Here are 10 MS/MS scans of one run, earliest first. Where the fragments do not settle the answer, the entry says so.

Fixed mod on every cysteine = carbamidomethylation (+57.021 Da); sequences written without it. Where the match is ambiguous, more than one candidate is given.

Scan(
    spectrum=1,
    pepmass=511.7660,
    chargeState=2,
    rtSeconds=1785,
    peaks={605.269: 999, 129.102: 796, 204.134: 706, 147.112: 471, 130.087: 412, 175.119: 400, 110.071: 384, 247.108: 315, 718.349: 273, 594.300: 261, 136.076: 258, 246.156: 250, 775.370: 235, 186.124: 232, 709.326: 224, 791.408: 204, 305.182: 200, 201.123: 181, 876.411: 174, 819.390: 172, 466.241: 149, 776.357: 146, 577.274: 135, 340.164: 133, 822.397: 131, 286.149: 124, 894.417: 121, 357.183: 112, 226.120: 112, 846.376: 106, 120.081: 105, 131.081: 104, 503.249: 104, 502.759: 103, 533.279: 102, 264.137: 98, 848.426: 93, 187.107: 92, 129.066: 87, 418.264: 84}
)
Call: RFGEDLTGK (0.75)
Matched peaks: y1 147.112; y2 204.134; y3 305.182; y4 418.264; b5 605.269; b6 718.349; b7 819.390; b8 876.411; y1-H2O 129.102; y1-NH3 130.087; y2-H2O 186.124; y2-NH3 187.107; y4-NH3++ 201.123; y8-H2O 848.426; a5 577.274; parent-H2O++ 502.759; parent-NH3++ 503.249; imm(F) 120.081

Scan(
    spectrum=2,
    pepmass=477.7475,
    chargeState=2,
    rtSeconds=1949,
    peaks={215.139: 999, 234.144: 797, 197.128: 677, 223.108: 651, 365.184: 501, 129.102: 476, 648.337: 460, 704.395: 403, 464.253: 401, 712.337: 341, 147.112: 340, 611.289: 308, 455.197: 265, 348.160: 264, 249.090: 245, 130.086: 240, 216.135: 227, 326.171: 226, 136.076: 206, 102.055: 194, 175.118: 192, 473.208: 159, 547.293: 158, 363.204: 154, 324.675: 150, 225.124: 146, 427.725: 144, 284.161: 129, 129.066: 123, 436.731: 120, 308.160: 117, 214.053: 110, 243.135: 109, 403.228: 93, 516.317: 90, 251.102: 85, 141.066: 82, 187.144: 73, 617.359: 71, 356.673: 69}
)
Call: SYSTIVER (0.90)
Mods: none
Elemental formula: C41H67N11O15
Error: -1.4 ppm
Bond coverage: 5 of 7
Source protein: RNA polymerase sigma factor RpoD (rpoD1, Q1LK43)
Order not shown by the fragments: S1-Y2, V6-E7
Matched peaks: y1 175.118; y3 403.228; y4 516.317; y5 617.359; y6 704.395; b2 251.102; a2 223.108; imm(E) 102.055; imm(Y) 136.076

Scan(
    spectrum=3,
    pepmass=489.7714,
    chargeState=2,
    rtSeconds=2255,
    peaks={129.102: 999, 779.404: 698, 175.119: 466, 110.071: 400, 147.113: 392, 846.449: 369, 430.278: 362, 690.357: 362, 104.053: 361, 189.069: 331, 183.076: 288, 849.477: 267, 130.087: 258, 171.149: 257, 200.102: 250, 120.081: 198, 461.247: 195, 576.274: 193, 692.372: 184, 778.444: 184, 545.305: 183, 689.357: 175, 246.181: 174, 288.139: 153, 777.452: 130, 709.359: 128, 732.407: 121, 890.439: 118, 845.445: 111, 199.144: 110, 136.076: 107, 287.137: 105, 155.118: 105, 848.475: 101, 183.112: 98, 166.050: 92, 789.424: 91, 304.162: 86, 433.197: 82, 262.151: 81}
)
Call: VVASFAAASR (0.60)
Matched peaks: y1 175.119; y2 262.151; y7 709.359; b2 199.144; a2 171.149; imm(F) 120.081

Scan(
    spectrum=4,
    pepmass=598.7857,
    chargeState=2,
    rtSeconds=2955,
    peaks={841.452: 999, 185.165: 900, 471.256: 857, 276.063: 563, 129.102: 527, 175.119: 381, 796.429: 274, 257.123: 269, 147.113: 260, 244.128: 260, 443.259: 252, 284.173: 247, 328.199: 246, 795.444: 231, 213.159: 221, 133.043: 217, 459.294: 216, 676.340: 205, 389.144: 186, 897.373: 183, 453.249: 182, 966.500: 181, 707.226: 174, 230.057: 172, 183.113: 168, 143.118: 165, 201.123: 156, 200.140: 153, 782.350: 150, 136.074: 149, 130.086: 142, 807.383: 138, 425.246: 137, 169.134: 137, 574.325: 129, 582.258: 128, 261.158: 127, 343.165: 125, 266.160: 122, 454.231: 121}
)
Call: ISVDSATMMNK (0.90)
Mods: none
Elemental formula: C48H85N13O18S2
Error: -0.7 ppm
Bond coverage: 5 of 10
Source protein: 1-deoxy-D-xylulose 5-phosphate reductoisomerase (dxr, Q1LNF2)
Order not shown by the fragments: I1-S2, S5-M9
Matched peaks: y1 147.113; y2 261.158; y7 782.350; y8 897.373; b2 201.123; y1-H2O 129.102; y1-NH3 130.086; y2-NH3 244.128; b2-H2O 183.113

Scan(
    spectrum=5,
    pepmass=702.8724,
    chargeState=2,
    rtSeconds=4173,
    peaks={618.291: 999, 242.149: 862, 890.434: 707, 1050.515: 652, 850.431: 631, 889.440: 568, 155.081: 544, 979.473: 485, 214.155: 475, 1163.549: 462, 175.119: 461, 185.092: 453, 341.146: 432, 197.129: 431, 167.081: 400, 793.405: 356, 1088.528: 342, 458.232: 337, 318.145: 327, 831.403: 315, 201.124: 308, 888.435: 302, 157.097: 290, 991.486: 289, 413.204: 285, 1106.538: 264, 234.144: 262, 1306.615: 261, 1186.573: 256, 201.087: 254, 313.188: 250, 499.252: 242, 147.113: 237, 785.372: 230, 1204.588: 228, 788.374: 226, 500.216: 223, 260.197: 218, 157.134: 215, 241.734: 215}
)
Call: GAILAEGPYAEVSK (0.99)
Mods: none
Elemental formula: C63H101N15O21
Error: +0.4 ppm
Bond coverage: 7 of 13
Source protein: Leucine/isoleucine/valine transporter subunit, ATP-binding component of ABC superfamily (livG5, Q1LHI4)
Order not shown by the fragments: G1-I3, P8-V12
Matched peaks: y1 147.113; y2 234.144; y7 793.405; y8 850.431; y9 979.473; y10 1050.515; b3 242.149; a3 214.155; GPY internal 318.145

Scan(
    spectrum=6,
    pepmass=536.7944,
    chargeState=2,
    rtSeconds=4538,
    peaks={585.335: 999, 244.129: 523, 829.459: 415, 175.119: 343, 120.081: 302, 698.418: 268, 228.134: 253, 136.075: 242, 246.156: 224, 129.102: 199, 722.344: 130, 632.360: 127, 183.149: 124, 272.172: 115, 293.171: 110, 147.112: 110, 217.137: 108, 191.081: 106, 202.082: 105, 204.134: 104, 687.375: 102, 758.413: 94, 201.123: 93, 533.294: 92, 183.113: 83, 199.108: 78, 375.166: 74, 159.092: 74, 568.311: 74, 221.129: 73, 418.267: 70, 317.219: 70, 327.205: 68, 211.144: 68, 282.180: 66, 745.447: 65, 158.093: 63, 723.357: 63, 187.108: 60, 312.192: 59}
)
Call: SGVMLPIEAR (0.90)
Mods: none
Elemental formula: C46H81N13O14S
Error: -0.4 ppm
Bond coverage: 5 of 9
Source protein: Uncharacterized protein (Rmet_2560, Q1LK89)
Order not shown by the fragments: S1-V3, P6-E8
Matched peaks: y1 175.119; y2 246.156; y5 585.335; y5++ 293.171; y6 698.418; y7 829.459; b3 244.129; b4 375.166; y1-NH3 158.093; y5-NH3 568.311; LP-CO internal 183.149; LP internal 211.144

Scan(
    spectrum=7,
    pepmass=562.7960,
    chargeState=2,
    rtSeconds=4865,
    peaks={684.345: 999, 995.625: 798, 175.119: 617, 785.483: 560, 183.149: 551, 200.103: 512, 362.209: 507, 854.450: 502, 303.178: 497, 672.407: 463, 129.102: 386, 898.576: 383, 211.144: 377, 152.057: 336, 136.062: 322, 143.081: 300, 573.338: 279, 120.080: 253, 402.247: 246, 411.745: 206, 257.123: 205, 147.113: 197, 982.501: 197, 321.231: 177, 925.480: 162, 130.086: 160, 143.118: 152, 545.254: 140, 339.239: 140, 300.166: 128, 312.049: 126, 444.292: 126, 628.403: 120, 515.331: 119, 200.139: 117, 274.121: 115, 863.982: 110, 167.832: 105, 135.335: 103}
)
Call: AAGAGIGGFFTR (0.90)
Mods: none
Elemental formula: C51H77N15O14
Error: +0.0 ppm
Bond coverage: 5 of 11
Source protein: 3-oxoacid CoA-transferase, subunit A (Rmet_3667, Q1LH37)
Order not shown by the fragments: G5-I6, G7-T11
Matched peaks: y1 175.119; y6 684.345; y8 854.450; y9 925.480; y10 982.501; b2 143.081; b3 200.103; AGAG internal 257.123; imm(F) 120.080

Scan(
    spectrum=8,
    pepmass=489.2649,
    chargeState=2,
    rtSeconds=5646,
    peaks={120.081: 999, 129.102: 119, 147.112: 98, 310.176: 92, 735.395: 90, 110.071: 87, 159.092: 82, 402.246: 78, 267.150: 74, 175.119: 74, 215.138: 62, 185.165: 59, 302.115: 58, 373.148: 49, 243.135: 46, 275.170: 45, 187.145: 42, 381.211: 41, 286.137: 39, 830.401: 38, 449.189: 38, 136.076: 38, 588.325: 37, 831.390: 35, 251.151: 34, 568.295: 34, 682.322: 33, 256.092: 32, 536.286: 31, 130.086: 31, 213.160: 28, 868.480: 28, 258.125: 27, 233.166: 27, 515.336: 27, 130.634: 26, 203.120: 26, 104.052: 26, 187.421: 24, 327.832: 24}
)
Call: IEFWIGGR (0.55)
Matched peaks: y1 175.119; y4 402.246; y5 588.325; y6 735.395; b2 243.135; a2 215.138; imm(F) 120.081; imm(W) 159.092

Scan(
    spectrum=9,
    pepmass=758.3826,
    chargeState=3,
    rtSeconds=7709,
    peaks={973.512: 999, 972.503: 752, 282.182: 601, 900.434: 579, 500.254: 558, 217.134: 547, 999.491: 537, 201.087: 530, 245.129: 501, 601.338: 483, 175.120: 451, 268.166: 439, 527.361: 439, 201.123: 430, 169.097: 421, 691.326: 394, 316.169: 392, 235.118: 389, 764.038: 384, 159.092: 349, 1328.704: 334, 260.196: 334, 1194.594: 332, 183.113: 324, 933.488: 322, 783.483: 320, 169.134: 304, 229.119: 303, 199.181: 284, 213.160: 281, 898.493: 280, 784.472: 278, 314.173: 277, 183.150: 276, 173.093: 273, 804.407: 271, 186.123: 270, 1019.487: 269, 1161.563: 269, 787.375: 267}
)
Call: DGSHYIINVLAASQLDLCQR (0.90)
Mods: only the fixed ones
Elemental formula: C97H157N29O32S
Error: -0.5 ppm
Bond coverage: 7 of 19
Source protein: Flavin reductase-like, FMN-binding protein (Rmet_2646, Q1LK03)
Order not shown by the fragments: D1-N8, S13-Q14, D16-Q19
Matched peaks: y1 175.120; y5 691.326; y6 804.407; y8 1019.487; y10 1161.563; b8 900.434; b9 999.491; b9++ 500.254; y6-NH3 787.375

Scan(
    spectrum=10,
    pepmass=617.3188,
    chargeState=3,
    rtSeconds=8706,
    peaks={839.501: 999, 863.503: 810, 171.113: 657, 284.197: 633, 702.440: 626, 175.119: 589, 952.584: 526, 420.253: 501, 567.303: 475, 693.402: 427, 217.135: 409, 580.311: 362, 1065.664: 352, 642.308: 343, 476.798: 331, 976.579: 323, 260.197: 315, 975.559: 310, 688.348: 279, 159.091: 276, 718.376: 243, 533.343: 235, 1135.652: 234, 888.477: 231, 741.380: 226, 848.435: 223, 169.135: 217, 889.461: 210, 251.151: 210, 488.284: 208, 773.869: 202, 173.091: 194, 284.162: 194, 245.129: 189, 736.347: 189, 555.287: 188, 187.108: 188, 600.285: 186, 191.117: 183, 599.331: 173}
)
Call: not identified

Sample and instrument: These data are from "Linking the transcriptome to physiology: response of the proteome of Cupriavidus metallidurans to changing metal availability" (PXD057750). The origin of the sample is Cupriavidus metallidurans CH34. Cupriavidus metallidurans CH34 and its plasmid-free derivative AE104 were challenged with a toxic metal mix or starved of metals with EDTA and compared with untreated controls. Label-free bottom-up proteomics measured the proteome changes after 3 hours (1.5 cell duplications), in soluble and membrane fractions. Conditions of this sample: medium: Tris-buffered mineral salt medium with sodium gluconate. Enzyme used for proteolysis: trypsin. MS2 spectra: HCD, acquired on Orbitrap Exploris 480.